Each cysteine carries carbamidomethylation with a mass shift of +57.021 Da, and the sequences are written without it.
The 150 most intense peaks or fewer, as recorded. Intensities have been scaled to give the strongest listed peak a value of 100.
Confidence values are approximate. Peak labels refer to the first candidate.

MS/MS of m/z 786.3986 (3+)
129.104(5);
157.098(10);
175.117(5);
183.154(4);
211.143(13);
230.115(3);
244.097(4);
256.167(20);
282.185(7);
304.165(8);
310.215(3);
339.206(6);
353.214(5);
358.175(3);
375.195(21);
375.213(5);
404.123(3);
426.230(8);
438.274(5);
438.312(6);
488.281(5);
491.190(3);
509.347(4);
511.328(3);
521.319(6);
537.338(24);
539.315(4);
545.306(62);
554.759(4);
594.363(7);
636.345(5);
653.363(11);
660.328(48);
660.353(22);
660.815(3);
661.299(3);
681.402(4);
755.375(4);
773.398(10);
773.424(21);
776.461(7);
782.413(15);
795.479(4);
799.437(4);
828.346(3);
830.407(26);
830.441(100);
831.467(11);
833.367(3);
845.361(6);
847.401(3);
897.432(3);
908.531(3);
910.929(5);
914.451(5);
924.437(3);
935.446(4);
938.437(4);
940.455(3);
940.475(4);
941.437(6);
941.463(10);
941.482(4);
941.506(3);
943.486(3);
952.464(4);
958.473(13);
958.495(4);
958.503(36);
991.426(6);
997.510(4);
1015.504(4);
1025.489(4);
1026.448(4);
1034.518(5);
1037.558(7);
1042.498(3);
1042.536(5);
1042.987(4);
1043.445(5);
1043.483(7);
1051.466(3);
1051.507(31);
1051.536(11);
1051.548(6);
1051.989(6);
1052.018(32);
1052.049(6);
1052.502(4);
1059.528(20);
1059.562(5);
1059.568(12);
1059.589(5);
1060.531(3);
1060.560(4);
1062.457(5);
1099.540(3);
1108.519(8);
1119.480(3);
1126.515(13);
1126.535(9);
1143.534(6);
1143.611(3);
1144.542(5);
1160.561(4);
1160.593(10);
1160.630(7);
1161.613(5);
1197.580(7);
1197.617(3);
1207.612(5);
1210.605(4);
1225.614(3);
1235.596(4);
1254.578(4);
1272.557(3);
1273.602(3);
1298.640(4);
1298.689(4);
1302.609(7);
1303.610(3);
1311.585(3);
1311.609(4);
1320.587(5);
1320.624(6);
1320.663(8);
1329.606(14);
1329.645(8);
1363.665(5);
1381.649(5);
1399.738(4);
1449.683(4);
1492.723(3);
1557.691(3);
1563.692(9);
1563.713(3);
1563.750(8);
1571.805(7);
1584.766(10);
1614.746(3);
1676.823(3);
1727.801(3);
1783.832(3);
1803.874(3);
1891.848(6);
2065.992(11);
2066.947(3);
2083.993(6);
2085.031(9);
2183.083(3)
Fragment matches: a2 (129.10); b2 (157.10); y1 (175.12); PL internal (211.14); TQ internal (230.12); b3 (256.17); y2 (304.17); VPL internal (310.22); b4 (353.21); y3-NH3 (358.18); y3 (375.20); NEC internal (404.12); y4 (488.28); CTTQ internal (491.19); a6 (509.35); b6 (537.34); PLAGSI internal (539.32); y5 (545.31); b7 (594.36); y6 (660.33); y12^2 (660.82); b8 (681.40); y7 (773.42); b9-H2O (776.46); y8 (830.44); b10 (908.53); y17^2 (910.93); y9-H2O (940.48); y9-NH3 (941.46); y9-H2O 13C (941.48); y9 (958.50); b11 (1037.56); y10-NH3 (1042.54); y20-NH3^2 (1042.99); y20-NH3^2 13C (1043.48); y20^2 (1051.51); y10 (1059.53); y11 (1160.59); b12 (1197.58); b13 (1298.64); y12-H2O (1302.61); y12-H2O 13C (1303.61); y12 (1320.62); y13 (1449.68); y14 (1563.69); b16 (1584.77); y15 (1676.82); y18 (1891.85); y20-H2O (2083.99); y20-NH3 (2085.03); b22 (2183.08)
Top hit: GVVPLAGSINECTTQGLDGLAER, tentative, 50%; alternatively GVVPLAGSLNECTTQGLDGLAER, tentative, 50%
Leucine and isoleucine cannot be told apart here.
Measured neutral mass: 2356.174 Da

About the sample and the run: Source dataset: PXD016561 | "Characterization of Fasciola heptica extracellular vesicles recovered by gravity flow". Sample organism: Fasciola hepatica. Experimental condition: material: extracellular vesicles from excretory-secretory products; time: adult stage, 5 h culture; extract: gravity flow dialysis isolation. Digested with trypsin.